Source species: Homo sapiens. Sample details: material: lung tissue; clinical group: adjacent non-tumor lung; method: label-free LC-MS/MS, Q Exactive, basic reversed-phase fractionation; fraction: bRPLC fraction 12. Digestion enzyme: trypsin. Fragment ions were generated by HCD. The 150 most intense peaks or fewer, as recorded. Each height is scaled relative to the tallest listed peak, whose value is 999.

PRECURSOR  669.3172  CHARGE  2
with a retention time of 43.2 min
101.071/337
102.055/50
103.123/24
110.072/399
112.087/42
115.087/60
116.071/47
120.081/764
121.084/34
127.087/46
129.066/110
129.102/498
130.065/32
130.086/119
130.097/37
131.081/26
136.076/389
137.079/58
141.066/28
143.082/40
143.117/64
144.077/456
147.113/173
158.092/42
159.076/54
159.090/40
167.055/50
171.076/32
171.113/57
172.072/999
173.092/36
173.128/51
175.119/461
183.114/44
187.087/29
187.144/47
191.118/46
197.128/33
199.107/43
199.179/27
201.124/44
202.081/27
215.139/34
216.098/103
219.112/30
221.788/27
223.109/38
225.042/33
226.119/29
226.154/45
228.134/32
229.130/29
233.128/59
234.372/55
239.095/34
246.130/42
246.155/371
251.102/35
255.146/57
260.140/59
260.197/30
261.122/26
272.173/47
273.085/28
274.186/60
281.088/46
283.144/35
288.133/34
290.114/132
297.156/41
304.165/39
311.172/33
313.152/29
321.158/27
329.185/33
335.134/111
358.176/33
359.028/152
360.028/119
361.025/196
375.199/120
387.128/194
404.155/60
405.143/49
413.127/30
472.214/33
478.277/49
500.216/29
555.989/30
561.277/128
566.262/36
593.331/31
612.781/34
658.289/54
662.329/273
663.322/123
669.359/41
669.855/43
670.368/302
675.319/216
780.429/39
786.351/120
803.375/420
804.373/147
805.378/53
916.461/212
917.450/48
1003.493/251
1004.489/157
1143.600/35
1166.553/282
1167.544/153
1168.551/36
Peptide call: [+43.0058]-QYSLQNWEAR
Reliability: 99%
Monoisotopic mass: 1336.6160 Da
Error: +2.9 ppm
Matched intensity: 48%
Cleavages seen: 9 of 9
Taxon: Homo sapiens
Measured neutral mass: 1336.620 Da
Order taken from the database: none
Fragment ions: y1 = 175.119 | y2 = 246.155 | y3 = 375.199 | y4 = 561.277 | y5 = 675.319 | y6 = 803.375 | y7 = 916.461 | y8 = 1003.493 | y9 = 1166.553 | b1 = 172.072 | b2 = 335.134 | y1-NH3 = 158.092 | y2-NH3 = 229.130 | y5-NH3 = 658.289 | y6-NH3 = 786.351 | b3-H2O = 404.155 | b3-NH3 = 405.143 | a1 = 144.077 | internal SL-CO = 173.128 | internal SL-H2O = 183.114 | internal SL = 201.124 | internal YS-CO = 223.109 | internal YS = 251.102 | immonium Q = 101.071 | immonium E = 102.055 | immonium R-NH3 = 112.087 | immonium Y = 136.076 | immonium W = 159.090 | immonium Y 13C = 137.079 | y6 13C = 804.373 | y6 13C2 = 805.378 | y8 13C = 1004.489